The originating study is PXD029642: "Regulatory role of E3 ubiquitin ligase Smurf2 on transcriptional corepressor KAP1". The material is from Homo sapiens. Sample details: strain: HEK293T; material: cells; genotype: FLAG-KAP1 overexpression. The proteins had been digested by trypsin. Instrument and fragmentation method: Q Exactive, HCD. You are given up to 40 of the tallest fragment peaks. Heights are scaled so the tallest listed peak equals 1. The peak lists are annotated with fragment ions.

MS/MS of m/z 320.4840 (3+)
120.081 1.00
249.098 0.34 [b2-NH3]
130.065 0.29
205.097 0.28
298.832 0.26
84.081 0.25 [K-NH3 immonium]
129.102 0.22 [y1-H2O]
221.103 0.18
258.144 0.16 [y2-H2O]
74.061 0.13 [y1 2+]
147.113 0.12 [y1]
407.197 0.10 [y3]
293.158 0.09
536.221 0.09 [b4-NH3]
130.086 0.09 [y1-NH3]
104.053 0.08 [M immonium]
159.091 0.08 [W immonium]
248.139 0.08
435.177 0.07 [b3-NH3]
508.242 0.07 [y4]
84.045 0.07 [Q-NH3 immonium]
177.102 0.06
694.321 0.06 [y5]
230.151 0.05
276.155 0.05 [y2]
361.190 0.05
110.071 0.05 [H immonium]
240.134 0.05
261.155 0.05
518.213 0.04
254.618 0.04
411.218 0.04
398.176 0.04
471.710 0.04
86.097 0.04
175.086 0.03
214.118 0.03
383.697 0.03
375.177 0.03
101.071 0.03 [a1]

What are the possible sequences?
* QHWTMT[Formyl]K 0.90